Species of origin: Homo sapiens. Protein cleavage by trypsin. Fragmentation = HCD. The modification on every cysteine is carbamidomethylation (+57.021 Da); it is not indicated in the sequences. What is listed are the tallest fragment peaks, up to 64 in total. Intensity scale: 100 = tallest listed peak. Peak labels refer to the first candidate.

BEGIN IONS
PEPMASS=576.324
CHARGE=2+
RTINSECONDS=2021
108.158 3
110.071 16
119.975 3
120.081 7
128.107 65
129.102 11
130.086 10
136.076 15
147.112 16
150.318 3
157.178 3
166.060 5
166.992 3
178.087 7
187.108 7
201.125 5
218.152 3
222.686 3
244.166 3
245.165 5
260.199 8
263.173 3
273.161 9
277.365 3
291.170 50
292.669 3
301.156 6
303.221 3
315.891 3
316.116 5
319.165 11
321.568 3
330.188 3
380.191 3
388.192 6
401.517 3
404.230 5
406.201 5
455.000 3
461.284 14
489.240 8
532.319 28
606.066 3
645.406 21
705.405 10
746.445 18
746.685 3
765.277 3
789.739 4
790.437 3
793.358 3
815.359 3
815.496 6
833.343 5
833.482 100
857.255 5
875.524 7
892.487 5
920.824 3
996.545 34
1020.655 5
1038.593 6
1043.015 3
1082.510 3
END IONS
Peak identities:
- y(8), 833.482
- a(1), 128.107
- a(2), 291.170
- y(9), 996.545
- y(5), 532.319
- y(6), 645.406
- y(7), 746.445
- y(1), 147.112
- Imm-Y, 136.076
- y(4), 461.284
- y(1)-H2O, 129.102
- b(2), 319.165
- y(1)-NH3, 130.086
- b(4)-H2O, 489.240
- b(2)-H2O, 301.156
- b(3), 406.201
Suggested sequence: (+42.01)-IYSTLAGTRK
Match confidence: almost certain
Mods: acetylation on the N-terminus; Formula: C51H86N14O16; Calculated mass: 1150.6346 Da; Measured neutral mass: 1150.633 Da; Order not shown by the fragments: G7-R9